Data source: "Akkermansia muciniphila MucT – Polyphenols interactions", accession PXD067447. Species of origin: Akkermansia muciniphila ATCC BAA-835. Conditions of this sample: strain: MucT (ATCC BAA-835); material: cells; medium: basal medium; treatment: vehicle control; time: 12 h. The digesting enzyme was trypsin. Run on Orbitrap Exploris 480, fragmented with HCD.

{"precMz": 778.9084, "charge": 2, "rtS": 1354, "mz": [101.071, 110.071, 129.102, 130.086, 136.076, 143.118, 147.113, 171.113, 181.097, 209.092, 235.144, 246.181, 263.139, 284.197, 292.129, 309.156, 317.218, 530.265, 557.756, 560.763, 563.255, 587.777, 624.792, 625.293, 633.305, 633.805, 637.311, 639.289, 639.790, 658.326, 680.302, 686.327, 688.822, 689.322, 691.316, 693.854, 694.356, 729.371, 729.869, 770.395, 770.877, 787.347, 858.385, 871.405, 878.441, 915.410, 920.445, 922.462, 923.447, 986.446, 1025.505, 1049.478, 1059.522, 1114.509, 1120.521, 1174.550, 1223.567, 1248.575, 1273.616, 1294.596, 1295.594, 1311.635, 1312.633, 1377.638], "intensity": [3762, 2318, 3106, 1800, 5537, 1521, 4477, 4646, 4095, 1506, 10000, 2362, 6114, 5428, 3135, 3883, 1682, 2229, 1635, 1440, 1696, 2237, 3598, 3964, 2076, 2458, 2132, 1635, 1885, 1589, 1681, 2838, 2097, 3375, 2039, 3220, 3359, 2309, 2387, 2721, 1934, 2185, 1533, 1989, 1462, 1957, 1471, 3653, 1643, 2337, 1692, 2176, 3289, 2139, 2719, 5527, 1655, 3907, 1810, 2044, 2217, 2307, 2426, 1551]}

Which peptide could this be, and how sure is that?
VALVDHNEFSQAVK (99%)

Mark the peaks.
y10 = 1174.550, b3 = 284.197, b2 = 171.113, y1 = 147.113, imm(Q) = 101.071, y8 = 922.462, y12^2 isotope = 694.356, y9 = 1059.522, y12^2 = 693.854, y1-H2O = 129.102, prec-NH3^2 = 770.395, b12 isotope = 1312.633, y13^2 isotope = 729.869, y2 = 246.181, imm(H) = 110.071, y13^2 = 729.371, b12 = 1311.635, y10^2 = 587.777, y9^2 = 530.265, b12-NH3 isotope = 1295.594, y11^2 = 637.311, b12-NH3 = 1294.596, y11 = 1273.616, y1-NH3 = 130.086, b9 = 1025.505, y3 = 317.218, b11-NH3 = 1223.567, a2 = 143.118, b8 = 878.441

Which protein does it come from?
inorganic diphosphatase (Amuc_1225, B2URG5), residues 323 to 336.

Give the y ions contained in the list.
y1, y2, y3, y8, y9, y10, y11, y12 and y13.

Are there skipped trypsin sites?
None.